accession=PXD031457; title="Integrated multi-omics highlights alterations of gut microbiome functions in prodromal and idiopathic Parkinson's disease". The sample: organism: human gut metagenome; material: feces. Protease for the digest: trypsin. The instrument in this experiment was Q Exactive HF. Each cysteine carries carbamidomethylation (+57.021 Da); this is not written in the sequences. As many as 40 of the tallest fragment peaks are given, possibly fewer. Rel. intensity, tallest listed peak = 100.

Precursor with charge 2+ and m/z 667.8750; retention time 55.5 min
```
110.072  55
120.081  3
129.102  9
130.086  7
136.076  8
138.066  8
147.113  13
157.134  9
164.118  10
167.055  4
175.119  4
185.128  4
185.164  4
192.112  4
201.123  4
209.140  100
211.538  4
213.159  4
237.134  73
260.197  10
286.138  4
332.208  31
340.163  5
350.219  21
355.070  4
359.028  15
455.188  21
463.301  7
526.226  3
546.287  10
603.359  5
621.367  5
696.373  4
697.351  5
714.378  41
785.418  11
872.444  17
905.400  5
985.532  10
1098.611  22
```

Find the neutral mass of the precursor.
With 1.00728 as the proton mass, (m/z − 1.00728) × 2 = 1333.735 Da.

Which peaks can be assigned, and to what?
y(1) +K = 147.11, y(2) +L = 260.20, y(5) +GND = 546.29, y(7) +PA = 714.38, y(8) +A = 785.42, y(9) +S = 872.44, y(10) +I = 985.53, y(11) +I = 1098.61, b(2) +HV = 237.13, b(3) +I = 350.22, b(4) +I = 463.30, b(6) +SA = 621.37, y(1)-18 = 129.10, y(1)-17 = 130.09, y(7)-18 = 696.37, y(7)-17 = 697.35, b(3)-18 = 332.21, b(6)-18 = 603.36, a(2) = 209.14, internal VI-28 = 185.16, internal IS = 201.12, internal VI = 213.16, internal PAGN = 340.16, internal PAGND = 455.19, immonium H = 110.07

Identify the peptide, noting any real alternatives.
HVIISAPAGNDLK (high)

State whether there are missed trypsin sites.
Count: 0.

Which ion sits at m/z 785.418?
m/z 785.418 is due to y(8), that is, the last 8 residues (APAGNDLK), charge 1+.

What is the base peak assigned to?
m/z 209.140 is identified as a(2), representing the first 2 residues (HV), charge 1+, minus CO.